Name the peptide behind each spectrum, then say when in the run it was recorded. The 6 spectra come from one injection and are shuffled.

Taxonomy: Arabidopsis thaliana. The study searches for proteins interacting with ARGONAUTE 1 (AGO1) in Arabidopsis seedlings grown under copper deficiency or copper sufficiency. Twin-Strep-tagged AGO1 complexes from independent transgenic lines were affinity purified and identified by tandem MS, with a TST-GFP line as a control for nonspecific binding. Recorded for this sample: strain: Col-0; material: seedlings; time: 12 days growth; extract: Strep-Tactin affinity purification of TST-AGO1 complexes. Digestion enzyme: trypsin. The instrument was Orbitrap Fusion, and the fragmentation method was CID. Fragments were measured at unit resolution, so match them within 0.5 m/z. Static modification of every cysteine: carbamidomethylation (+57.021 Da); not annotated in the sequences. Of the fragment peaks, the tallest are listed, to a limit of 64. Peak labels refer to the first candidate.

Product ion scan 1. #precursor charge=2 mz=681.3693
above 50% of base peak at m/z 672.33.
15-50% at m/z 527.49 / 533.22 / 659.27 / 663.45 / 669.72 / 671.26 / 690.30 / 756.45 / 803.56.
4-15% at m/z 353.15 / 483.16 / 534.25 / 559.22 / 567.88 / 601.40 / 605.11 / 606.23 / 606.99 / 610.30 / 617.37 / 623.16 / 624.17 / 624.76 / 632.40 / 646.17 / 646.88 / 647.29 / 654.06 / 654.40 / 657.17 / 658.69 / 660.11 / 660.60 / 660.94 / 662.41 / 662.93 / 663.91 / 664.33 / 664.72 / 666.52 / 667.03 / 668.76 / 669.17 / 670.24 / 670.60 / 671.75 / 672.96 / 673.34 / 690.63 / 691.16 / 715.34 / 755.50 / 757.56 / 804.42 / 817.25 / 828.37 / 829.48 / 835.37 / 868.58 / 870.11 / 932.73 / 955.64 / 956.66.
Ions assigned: 527.49 y5; 690.30 y6 +Y; 803.56 y7 +I; 932.73 y8 +E; 646.17 y12^2; 559.22 b6; 835.37 b8 +IY; 654.40 b7-H2O; 804.42 y7 M+1
Putative peptide: AAADTEIYPLAVK
ID confidence: 0.99
Close rivals: none close
Retention time: 50.5 min

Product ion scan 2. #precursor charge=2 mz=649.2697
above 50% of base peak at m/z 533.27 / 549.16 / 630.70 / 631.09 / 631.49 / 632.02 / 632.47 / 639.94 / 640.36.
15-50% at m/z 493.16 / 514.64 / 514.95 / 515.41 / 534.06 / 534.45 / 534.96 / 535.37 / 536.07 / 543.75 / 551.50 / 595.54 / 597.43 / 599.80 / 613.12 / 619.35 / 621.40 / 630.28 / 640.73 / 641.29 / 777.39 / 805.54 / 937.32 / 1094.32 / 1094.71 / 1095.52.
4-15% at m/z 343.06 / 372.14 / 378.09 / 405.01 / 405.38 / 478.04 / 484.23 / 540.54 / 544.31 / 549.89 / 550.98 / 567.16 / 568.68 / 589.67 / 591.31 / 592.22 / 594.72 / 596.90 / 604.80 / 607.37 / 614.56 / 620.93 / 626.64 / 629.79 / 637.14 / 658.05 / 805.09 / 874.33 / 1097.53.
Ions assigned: 777.39 y7; 937.32 y8 +C; 1097.53 y9 +C; 549.16 y9^2; 599.80 y10^2 +T; 658.05 b5; 805.09 b6 +F; 1094.32 b9 +SSD; 343.06 b3-H2O; 874.33 b7-H2O; 493.16 y5 or a4
Putative peptide: VTCCHFSSDGK
ID confidence: 0.99
Close rivals: none close
Retention time: 23.0 min

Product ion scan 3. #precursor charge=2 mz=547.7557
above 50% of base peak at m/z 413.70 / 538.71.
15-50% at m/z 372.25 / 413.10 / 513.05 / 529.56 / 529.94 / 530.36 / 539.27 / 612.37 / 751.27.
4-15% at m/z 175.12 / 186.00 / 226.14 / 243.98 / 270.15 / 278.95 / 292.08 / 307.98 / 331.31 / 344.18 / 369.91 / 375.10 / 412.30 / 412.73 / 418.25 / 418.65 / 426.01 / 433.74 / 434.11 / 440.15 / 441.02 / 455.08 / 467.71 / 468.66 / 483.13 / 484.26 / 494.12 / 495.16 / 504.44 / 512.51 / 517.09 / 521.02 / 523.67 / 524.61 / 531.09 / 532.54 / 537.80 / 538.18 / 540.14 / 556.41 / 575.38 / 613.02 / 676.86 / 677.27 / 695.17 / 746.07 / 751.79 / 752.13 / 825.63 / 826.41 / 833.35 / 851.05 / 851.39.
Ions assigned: 331.31 y3 +SPK; 418.25 y4 +S; 612.37 y6 +GH; 418.65 y8^2 +SH; 483.13 b4; 677.27 b6 +GH; 851.39 b8 +SS; 226.14 y2-H2O; 833.35 b8-H2O; 538.71 prec-H2O^2
Putative peptide: [Gln->pyro-Glu]-QFSHGHSSPK
ID confidence: 0.98
Close rivals: none close
Retention time: 21.7 min

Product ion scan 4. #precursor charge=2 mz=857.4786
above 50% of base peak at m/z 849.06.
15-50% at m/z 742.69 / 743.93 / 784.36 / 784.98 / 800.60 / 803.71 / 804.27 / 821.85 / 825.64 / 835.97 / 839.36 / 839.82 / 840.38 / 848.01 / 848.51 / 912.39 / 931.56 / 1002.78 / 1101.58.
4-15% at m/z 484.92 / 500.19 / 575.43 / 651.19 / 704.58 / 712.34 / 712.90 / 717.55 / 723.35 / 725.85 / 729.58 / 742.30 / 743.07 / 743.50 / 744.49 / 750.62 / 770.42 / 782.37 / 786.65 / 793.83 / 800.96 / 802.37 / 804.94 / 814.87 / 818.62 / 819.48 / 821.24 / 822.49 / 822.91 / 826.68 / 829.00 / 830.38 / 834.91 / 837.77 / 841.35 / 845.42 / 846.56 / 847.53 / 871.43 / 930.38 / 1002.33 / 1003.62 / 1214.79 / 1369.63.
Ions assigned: 575.43 y5; 802.37 y7 +VK; 931.56 y8 +E; 1002.33 y9 +A; 1101.58 y10 +V; 1214.79 y11 +L; 829.00 y15^2; 500.19 b5; 712.34 b7 +LV; 912.39 b9 +AE; 848.51 prec-H2O^2
Putative peptide: GAENKLVAEVKNTNVK
ID confidence: 0.99
Close rivals: none close
Retention time: 34.3 min

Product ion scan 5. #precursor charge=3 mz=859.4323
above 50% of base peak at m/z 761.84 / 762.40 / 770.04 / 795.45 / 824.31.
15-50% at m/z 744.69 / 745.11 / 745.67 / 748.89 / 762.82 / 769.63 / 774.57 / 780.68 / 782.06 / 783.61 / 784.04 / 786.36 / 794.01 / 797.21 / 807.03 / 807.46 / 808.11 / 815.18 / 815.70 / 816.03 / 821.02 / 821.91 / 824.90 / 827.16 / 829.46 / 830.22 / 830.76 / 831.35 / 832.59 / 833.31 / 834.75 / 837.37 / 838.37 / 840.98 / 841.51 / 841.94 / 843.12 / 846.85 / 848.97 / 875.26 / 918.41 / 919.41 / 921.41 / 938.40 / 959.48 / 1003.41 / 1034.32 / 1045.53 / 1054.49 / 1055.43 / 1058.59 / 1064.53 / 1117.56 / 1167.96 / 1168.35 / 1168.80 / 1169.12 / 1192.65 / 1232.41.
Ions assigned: 786.36 y7; 1064.53 y9 +DY; 1192.65 y10 +Q; 782.06 y14^2; 846.85 y15^2 +E; 875.26 y16^2 +G; 918.41 y17^2 +S; 1003.41 y19^2 +GL; 1168.35 y22^2 +DLT; 1232.41 y23^2 +Q; 1117.56 b21^2; 1054.49 y20^2 or b11-NH3
Putative peptide: IQDLTGLSGEGNKAQDYLCGLAPR
ID confidence: 0.99
Close rivals: none close
Retention time: 59.3 min

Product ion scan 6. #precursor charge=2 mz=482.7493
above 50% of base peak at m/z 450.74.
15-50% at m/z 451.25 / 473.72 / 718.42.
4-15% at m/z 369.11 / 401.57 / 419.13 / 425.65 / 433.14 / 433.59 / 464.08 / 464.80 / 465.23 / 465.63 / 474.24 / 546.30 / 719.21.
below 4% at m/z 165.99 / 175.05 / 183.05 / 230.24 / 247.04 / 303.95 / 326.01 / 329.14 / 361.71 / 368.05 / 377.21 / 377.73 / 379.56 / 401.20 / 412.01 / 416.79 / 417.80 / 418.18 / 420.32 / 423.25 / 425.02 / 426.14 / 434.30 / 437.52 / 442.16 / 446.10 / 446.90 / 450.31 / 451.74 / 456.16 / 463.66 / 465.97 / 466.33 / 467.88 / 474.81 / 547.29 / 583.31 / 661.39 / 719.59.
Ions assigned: 418.18 y4; 546.30 y5 +K; 718.42 y7 +GD; 433.14 y8^2 +M[Oxidation]; 419.13 b4; 473.72 prec-H2O^2; 420.32 b4 M+1
Putative peptide: VM[Oxidation]GDKATAR
ID confidence: 0.99
Close rivals: none close
Retention time: 15.7 min